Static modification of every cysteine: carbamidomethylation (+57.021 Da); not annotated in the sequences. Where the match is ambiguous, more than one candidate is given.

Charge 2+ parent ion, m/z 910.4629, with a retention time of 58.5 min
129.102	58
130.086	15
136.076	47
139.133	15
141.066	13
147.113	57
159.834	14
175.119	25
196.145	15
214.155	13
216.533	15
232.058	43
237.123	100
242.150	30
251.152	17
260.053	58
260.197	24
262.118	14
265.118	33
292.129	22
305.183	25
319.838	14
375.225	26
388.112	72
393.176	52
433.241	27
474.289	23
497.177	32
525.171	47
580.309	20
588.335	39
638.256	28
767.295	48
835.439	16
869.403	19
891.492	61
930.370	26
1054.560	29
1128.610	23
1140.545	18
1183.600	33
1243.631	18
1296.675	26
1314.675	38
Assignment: TYQLADGQNQLNVDLK
Chance of being right: 99%
PTMs: none | Elemental formula: C78H126N22O28 | Precursor mass error: +0.0 ppm | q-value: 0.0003 | Precursor neutral mass: 1818.911 Da
Annotation: 147.113 -> y1, 260.197 -> y2, 375.225 -> y3, 474.289 -> y4, 588.335 -> y5, 1128.610 -> y10, 1243.631 -> y11, 1314.675 -> y12, 265.118 -> b2, 393.176 -> b3, 129.102 -> y1-H2O, 130.086 -> y1-NH3, 1054.560 -> y9-NH3, 1296.675 -> y12-H2O, 237.123 -> a2, 136.076 -> imm Y

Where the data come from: Digestion protease: trypsin. Mass spectrometer Q Exactive, fragmentation HCD.